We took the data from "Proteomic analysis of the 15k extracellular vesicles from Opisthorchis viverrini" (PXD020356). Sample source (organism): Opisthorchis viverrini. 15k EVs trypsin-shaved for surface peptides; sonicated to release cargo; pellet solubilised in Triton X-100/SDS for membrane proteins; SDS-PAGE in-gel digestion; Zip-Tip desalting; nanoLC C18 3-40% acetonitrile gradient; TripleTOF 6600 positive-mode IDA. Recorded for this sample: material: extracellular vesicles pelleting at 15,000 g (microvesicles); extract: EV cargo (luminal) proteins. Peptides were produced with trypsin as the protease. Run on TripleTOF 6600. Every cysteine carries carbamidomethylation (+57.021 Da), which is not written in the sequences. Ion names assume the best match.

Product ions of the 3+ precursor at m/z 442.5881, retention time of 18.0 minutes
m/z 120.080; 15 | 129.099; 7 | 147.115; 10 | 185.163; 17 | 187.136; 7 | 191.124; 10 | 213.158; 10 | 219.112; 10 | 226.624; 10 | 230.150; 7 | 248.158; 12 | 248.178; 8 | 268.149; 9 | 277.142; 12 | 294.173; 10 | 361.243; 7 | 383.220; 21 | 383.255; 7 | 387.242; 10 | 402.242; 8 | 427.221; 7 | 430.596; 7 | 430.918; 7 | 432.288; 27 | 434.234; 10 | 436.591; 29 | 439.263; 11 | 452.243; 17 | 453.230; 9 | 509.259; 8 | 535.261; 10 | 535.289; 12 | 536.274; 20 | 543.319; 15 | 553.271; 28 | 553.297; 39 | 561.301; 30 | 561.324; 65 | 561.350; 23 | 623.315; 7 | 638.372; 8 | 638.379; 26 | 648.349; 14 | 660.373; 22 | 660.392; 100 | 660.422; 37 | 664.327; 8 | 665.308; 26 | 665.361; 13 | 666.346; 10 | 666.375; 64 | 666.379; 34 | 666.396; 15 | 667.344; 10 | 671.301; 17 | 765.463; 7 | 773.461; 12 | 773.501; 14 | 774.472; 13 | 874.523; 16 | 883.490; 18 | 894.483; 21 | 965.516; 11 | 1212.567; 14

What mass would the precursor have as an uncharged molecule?
1324.742 Da. Working: subtract the proton mass 1.00728 from the m/z, then multiply by 3.

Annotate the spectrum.
* 147.115 = y1
* 248.158 = y2
* 361.243 = y3
* 432.288 = y4
* 561.324 = y5
* 660.392 = y6
* 387.242 = y7^2
* 874.523 = y8
* 452.243 = b4
* 226.624 = b4^2
* 277.142 = b5^2
* 666.375 = b6
* 383.220 = b7^2
* 894.483 = b8
* 965.516 = b9
* 230.150 = y2-H2O
* 543.319 = y5-H2O
* 434.234 = b4-H2O
* 648.349 = b6-H2O
* 638.372 = a6
* 436.591 = precursor-H2O^3
* 185.163 = LV-CO internal
* 213.158 = LV internal

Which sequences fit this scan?
RHGTTLVEAITK, 0.99

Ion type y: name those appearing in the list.
y1, y2, y3, y4, y5, y6, y7 and y8.

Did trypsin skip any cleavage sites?
1: after R1.

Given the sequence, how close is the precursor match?
The m/z calculates to 442.5894, so the error is -2.9 ppm.